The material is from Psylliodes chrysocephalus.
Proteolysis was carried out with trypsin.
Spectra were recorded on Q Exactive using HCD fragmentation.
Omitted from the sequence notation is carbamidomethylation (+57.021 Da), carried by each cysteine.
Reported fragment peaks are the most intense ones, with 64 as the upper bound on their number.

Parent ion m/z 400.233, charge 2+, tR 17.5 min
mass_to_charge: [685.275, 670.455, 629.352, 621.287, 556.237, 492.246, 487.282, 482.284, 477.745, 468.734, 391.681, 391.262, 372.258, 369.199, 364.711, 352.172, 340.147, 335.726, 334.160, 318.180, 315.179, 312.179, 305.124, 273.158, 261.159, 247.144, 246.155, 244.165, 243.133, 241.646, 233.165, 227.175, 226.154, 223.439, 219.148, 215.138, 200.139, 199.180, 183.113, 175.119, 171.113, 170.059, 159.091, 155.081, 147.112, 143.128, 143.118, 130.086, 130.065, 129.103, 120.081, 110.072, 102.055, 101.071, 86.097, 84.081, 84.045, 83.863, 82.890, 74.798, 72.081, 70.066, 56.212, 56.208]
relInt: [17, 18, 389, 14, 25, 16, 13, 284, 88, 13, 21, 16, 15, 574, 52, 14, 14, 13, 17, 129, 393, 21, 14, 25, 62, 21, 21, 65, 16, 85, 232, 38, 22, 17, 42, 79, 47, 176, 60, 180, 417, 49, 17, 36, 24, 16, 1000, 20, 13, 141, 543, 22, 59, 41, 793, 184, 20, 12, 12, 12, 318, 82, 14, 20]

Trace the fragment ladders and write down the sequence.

Charge 2+ and m/z 400.233 put the neutral mass of the precursor at 798.451 Da.

y ions in order from the C-terminus, measured from water plus a proton (19.018):
y1 175.119: +156.101 = R
y2 312.179: +137.060 = H
y3 369.199: +57.020 = G
y4 482.284: +113.085 = L/I
y5 629.352: +147.068 = F
From the end of the y ladder to the whole peptide (MH+): 170.11 = possibly A + V, or G + L/I

Beginning at a proton (1.007), read the b ions from the N-terminus:
b2 171.113: +170.106 = possibly A + V, or G + L/I
b3 318.180: +147.067 = F

These singly charged ions give only part of the sequence: [170.106]FLGHR. Leu and Ile weigh the same, so both are written L.

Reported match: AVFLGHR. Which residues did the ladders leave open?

170.106 Da is AV, whose residues add up to 170.106.
The peptide's calculated mass is 798.450 Da.

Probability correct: 99%
Ion assignments:
72.081  immonium V
86.097  immonium L/I
110.072  immonium H
120.081  immonium F
143.118  a2
171.113  b2
175.119  y1
219.148  int(VF-28)
233.165  int(FL-28)
241.646  y4^2
247.144  int(VF)
261.159  int(FL)
312.179  y2
315.179  y5^2
318.180  b3
352.172  y3-17
364.711  y6^2
369.199  y3
482.284  y4
629.352  y5